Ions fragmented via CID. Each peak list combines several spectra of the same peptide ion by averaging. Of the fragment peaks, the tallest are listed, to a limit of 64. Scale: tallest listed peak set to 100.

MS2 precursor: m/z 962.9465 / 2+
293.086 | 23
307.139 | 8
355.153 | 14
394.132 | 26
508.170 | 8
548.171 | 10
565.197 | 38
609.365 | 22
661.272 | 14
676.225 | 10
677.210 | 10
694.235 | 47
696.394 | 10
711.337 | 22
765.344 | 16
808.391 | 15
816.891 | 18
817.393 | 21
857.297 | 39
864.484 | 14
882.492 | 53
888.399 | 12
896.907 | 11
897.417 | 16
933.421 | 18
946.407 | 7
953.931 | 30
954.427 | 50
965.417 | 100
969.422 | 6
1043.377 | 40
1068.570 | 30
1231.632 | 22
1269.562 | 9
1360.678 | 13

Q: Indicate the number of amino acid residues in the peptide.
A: The peptide has 17 residues.

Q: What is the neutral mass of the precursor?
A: Result 1923.878 Da; calc: (m/z − 1.00728) × 2.

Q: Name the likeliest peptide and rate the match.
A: KPQVGVSSVWYEGNTC[Carbamidomethyl]N (99%)

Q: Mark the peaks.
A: 293.086 [y2], 394.132 [y3], 508.170 [y4], 548.171 [y5-NH3], 565.197 [y5], 609.365 [b6], 676.225 [y6-H2O], 677.210 [y6-NH3], 694.235 [y6], 696.394 [b7], 816.891 [b15²⁺], 817.393 [b15²⁺ M+1], 857.297 [y7], 864.484 [b9-H2O], 882.492 [b9], 888.399 [b16-NH3²⁺], 896.907 [b16²⁺], 897.417 [b16²⁺ M+1], 953.931 [prec-H2O²⁺], 954.427 [prec-NH3²⁺], 1043.377 [y8], 1068.570 [b10], 1231.632 [b11], 1360.678 [b12]